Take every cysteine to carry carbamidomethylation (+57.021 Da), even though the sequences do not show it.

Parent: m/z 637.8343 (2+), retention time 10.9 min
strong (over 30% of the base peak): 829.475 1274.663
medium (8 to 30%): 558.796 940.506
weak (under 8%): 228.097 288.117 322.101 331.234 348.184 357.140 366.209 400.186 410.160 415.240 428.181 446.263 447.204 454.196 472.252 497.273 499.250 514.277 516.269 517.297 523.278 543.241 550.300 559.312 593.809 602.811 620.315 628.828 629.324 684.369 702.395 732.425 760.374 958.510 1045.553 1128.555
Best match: ASASEPSKADLAK, 99%
Molecular formula: C53H91N15O21 | Monoisotopic mass: 1273.6514 Da | Matched intensity: 81% | Cleavages seen: 9 of 12 | Protein match: Biotin carboxyl carrier protein of acetyl-CoA carboxylase (accB, Q57DK2) | Residues the ladder does not order: A1-S2, S7-K8, L11-A12
Ions assigned: 331.234 y3, 446.263 y4, 517.297 y5, 732.425 y7, 829.475 y8, 415.240 y8^2, 958.510 y9, 1045.553 y10, 523.278 y10^2, 558.796 y11^2, 543.241 b6, 1128.555 b12, 940.506 y9-H2O, 514.277 y10-H2O^2, 593.809 y12-NH3^2, 428.181 b5-H2O, 628.828 precursor-H2O^2, 629.324 precursor-NH3^2, 1274.663 precursor, 288.117 internal-ASE, 499.250 internal-PSKAD

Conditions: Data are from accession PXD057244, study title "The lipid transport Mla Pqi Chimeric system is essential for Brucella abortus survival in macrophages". The material is from Brucella abortus. Experimental condition: material: cell lysate; extract: Strep-tag affinity pull-down of MpcA (MagStrep XT beads). The digestion used trypsin. The instrument was timsTOF Pro.